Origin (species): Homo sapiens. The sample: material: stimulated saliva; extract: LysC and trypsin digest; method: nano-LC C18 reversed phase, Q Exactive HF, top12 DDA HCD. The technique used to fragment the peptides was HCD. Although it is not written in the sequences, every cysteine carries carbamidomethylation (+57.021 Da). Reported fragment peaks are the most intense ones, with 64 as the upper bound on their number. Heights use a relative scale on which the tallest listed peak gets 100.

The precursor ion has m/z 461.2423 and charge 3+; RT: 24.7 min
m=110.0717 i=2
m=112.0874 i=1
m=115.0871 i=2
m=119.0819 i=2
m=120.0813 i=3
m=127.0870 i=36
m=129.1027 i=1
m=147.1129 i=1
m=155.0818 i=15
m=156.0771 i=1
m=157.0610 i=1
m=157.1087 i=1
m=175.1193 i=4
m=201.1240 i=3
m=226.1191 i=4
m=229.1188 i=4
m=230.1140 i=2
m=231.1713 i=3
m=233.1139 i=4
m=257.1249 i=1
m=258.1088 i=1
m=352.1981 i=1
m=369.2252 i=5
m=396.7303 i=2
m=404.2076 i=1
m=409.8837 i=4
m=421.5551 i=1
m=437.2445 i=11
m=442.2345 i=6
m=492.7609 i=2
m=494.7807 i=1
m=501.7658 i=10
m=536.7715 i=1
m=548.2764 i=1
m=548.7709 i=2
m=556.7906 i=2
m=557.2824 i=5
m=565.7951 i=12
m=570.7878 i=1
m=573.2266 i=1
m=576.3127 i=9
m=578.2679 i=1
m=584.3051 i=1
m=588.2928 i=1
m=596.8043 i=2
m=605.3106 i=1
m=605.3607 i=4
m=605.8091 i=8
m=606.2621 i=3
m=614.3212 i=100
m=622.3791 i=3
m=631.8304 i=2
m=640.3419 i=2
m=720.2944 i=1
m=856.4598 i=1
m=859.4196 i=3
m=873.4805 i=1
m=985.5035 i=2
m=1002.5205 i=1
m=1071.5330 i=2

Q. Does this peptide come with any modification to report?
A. Affirmative: deamidation on Q5.

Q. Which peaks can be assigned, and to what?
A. 110.0717 Imm-H, 112.0874 Imm-R-NH3, 127.0870 a2, 155.0818 b2, 157.1087 y1-H2O, 175.1193 y1, 226.1191 internal PQ, 230.1140 internal QQ(+0.98)-CO, 258.1088 internal QQ(+0.98), 352.1981 y3-NH3, 369.2252 y3, 409.8837 y11³⁺, 437.2445 y8²⁺, 442.2345 y12³⁺, 501.7658 y9²⁺, 557.2824 y10-NH3²⁺, 565.7951 y10²⁺, 605.8091 y11-NH3²⁺, 606.2621 internal PQQ(+0.98)GGH, 614.3212 y11²⁺, 622.3791 y5, 856.4598 y8-NH3, 873.4805 y8, 985.5035 y9-NH3, 1002.5205 y9

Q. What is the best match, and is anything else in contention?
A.
#1 GPPQQ(+0.98)GGHPRPPR [99%]